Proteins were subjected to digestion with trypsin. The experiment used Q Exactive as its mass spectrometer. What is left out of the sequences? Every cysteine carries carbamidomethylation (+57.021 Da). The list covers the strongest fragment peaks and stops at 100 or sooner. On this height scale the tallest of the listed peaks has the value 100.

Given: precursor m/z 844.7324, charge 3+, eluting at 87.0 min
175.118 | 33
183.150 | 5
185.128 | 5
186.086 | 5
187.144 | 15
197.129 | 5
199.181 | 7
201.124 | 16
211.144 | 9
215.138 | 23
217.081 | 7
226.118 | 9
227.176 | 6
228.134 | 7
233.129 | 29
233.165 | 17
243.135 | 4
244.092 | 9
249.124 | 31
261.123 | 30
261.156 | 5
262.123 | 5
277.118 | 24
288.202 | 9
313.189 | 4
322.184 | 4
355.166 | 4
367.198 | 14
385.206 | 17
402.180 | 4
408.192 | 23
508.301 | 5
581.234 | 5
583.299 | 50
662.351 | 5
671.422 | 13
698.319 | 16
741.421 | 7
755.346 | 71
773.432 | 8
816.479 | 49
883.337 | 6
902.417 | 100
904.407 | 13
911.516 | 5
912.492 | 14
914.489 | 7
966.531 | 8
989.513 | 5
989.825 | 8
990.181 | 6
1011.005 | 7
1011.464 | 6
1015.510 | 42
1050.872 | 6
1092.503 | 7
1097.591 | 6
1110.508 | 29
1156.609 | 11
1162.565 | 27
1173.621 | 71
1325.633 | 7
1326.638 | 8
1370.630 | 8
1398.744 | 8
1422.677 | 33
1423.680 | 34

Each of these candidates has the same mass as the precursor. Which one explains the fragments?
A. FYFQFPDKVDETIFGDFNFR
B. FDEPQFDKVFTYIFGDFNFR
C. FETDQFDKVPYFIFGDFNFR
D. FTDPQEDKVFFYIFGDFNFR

FETDQFDKVPYFIFGDFNFR, choice C.

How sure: 0.99
Ion assignments:
ion	m/z
y1+	175.118
internal-VP	197.129
internal-TD	217.081
internal-PY-CO	233.129
internal-DQ	244.092
a2+	249.124
internal-PY	261.123
b2+	277.118
y2+	322.184
internal-PYF	408.192
y4+	583.299
y5+	698.319
y6+	755.346
b7+	883.337
y7+	902.417
y8+	1015.510
b9-H2O+	1092.503
b9+	1110.508
y9+	1162.565
y10+	1325.633
y10+ 13C	1326.638
b11+	1370.630
y11+	1422.677
y11+ 13C	1423.680